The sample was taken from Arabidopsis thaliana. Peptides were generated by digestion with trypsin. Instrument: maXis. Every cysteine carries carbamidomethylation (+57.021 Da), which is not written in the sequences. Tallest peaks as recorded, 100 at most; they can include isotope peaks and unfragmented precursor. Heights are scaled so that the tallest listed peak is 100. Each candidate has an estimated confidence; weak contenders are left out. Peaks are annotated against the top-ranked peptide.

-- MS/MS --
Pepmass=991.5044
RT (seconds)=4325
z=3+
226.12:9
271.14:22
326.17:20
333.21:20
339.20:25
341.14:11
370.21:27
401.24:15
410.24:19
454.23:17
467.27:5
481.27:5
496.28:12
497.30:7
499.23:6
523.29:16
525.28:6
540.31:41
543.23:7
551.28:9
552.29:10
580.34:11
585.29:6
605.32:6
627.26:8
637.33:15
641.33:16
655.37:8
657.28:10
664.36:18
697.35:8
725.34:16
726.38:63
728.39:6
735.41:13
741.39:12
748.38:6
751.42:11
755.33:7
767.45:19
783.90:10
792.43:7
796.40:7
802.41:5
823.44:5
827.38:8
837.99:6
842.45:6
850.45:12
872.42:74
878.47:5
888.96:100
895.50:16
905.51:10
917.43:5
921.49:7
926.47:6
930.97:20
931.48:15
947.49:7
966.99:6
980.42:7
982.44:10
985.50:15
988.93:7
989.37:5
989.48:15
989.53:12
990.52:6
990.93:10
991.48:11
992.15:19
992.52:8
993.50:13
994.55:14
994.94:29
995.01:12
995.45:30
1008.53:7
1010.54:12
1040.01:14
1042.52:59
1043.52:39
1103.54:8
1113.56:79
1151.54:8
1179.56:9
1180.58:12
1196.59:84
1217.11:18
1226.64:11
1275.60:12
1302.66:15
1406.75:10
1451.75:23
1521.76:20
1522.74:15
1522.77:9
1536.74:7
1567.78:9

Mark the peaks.
y3 +SVK: 333.21
y4 +Y: 496.28
y6 +DN: 725.34
y7 +F: 872.42
y8 +I: 985.50
y9 +G: 1042.52
y10 +A: 1113.56
y11 +L: 1226.64
y13 +PQ: 1451.75
y13^2+: 726.38
y14^2+ +D: 783.90
y16^2+ +PI: 888.96
y20^2+: 1103.54
y22^2+ +NL: 1217.11
b3 +GNV: 271.14
b4 +V: 370.21
b6 +GL: 540.31
b8 +NL: 767.45
b9 +Q: 895.50
b10 +D: 1010.54
b12 +GE: 1196.59
b14 +PI: 1406.75
b15 +D: 1521.76
y11-NH3^2+: 605.32
b6-NH3: 523.29
b7-NH3: 637.33
b9-NH3: 878.47
b10-NH3: 993.50
b12-NH3: 1179.56
internal PQ: 226.12
internal PID: 326.17
internal PQL: 339.20
internal PQLA: 410.24
internal IDPQ: 454.23
internal PQLAG: 467.27
internal PIDPQL: 664.36
y9 isotope: 1043.52
b12-NH3 isotope: 1180.58
b15 isotope: 1522.77

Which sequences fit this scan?
- GNVVGLNLQDGEPIDPQLAGIFDNYSVK (secure, 99%)